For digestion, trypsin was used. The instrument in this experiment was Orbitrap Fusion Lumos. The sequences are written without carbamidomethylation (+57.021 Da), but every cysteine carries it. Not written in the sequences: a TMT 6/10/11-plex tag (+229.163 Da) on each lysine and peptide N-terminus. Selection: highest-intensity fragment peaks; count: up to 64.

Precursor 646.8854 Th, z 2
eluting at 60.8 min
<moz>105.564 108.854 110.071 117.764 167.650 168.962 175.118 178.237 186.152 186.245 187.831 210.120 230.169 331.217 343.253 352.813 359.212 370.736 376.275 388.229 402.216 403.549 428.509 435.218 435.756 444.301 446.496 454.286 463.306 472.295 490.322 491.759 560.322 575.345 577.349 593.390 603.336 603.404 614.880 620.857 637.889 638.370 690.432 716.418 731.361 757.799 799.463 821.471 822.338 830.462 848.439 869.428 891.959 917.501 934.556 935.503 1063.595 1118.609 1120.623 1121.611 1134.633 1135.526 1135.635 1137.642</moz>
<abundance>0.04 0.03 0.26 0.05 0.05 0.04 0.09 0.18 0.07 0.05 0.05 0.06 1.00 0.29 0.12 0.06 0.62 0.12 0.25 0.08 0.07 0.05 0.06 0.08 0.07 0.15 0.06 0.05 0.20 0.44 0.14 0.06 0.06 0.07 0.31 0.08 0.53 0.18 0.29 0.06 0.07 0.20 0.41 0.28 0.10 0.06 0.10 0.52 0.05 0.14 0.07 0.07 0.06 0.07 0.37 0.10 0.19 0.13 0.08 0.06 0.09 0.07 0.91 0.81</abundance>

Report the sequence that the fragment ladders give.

The precursor's neutral mass is 1291.756 Da, given m/z 646.8854 and charge 2+.

The y series goes from the C-terminus, and its starting value is water plus a proton (19.018):
y1 376.275: +357.257 = K(+229.16)
y2 463.306: +87.031 = S
y3 577.349: +114.043 = N
y4 690.432: +113.083 = L/I
y5 821.471: +131.039 = M
y6 934.556: +113.085 = L/I
From: last y ion; to: whole peptide (MH+); difference: 358.21 = E with the terminal +229.16

b-ion ladder, read starting at the N-terminus, from a single proton (1.007):
b1 359.212: +358.205 = E with the terminal +229.16
b2 472.295: +113.083 = L/I
b3 603.336: +131.041 = M
b4 716.418: +113.082 = L/I
b5 830.462: +114.044 = N
b6 917.501: +87.039 = S
Subtracting water and the last b ion from MH+: 357.25 = K(+229.16)

The match is EIMLNSK (calculated mass 1291.758 Da). The masses do not tell L from I, so that choice is not read from the ladders.

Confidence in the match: 0.99
Peak labels: tag ion at 230.169, a_1+ at 331.217, b_1+ at 359.212, y_1+ at 376.275, a_2+ at 444.301, b_2-H2O+ at 454.286, y_2+ at 463.306, b_2+ at 472.295, y_3-NH3+ at 560.322, a_3+ at 575.345, y_3+ at 577.349, b_3+ at 603.336, precursor-NH3++ at 638.370, y_4+ at 690.432, b_4+ at 716.418, y_5+ at 821.471, b_5+ at 830.462, b_6+ at 917.501, y_6+ at 934.556